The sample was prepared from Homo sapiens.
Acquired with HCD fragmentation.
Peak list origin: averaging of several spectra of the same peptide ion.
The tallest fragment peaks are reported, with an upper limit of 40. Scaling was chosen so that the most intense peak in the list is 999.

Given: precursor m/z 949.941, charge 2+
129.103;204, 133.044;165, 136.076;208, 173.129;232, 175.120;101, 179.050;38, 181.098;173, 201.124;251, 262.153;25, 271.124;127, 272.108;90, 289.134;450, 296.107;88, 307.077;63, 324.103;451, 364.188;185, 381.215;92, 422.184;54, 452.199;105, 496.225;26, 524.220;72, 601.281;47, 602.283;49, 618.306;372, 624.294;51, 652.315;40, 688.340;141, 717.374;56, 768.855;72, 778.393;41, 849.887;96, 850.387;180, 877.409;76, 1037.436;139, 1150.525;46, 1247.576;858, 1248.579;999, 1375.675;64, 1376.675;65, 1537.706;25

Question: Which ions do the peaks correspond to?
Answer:
  133.044 imm C(cam)
  136.076 imm Y
  173.129 a2
  175.120 y1
  201.124 b2
  262.153 y2
  289.134 internal C(+57.02)K
  296.107 internal YC(+57.02)-CO
  324.103 internal YC(+57.02)
  364.188 b3
  422.184 y3
  452.199 internal YC(+57.02)K
  496.225 a4
  524.220 b4
  601.281 y5-NH3
  618.306 y5
  624.294 y10²⁺
  652.315 b5
  688.340 y11²⁺
  717.374 y6
  849.887 y13²⁺
  850.387 y13²⁺+i
  877.409 y7
  1037.436 y8
  1150.525 y9
  1247.576 y10
  1248.579 y10+i
  1375.675 y11
  1376.675 y11+i

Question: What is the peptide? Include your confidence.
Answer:
1) TVYC(+57.02)KPIC(+57.02)C(+57.02)VPVC(+57.02)SR, 99%